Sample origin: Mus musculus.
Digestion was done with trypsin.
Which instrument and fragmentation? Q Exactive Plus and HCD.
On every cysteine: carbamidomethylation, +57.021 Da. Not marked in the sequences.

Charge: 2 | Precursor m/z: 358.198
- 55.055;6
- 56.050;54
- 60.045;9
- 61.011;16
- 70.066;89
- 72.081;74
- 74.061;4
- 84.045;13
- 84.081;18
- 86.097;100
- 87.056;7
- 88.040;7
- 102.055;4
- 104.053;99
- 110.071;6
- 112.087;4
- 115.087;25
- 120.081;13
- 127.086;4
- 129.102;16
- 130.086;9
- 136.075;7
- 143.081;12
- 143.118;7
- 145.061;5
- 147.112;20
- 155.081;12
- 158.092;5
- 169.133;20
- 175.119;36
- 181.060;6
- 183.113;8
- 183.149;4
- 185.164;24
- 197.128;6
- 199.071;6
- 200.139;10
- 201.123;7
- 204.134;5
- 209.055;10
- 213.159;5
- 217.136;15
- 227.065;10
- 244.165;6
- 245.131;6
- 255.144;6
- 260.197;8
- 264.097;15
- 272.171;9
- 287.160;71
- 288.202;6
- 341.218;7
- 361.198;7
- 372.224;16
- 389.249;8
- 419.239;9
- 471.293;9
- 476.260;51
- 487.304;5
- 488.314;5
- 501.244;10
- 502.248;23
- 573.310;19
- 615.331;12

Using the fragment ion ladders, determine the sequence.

From precursor m/z 358.198 and charge 2+, the neutral mass comes to 714.381 Da.

y series read C-terminus first; origin at water plus a proton (19.018):
y1 175.119: +156.101 = R
y2 272.171: +97.052 = P
y3 419.239: +147.068 = F
y4 476.260: +57.021 = G
y5 573.310: +97.050 = P
From the last y ion up to MH+: 142.08 = possibly A + A

What the steps support is [gap 142.08]PGFPR; they leave the rest open.

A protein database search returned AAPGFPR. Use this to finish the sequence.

AA accounts for the 142.08 gap (calc. 142.074).
The whole peptide comes to 714.381 Da, against 714.381 measured.

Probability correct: 95%
Peaks accounted for:
| m/z | ion |
|---|---|
| 175.12 | y(1) |
| 272.17 | y(2) |
| 419.24 | y(3) |
| 476.26 | y(4) |
| 573.31 | y(5) |
| 287.16 | y(5)(2+) |
| 143.08 | b(2) |
| 158.09 | y(1)-NH3 |
| 255.14 | y(2)-NH3 |
| 115.09 | a(2) |
| 70.07 | P immonium |
| 112.09 | R-NH3 immonium |
| 120.08 | F immonium |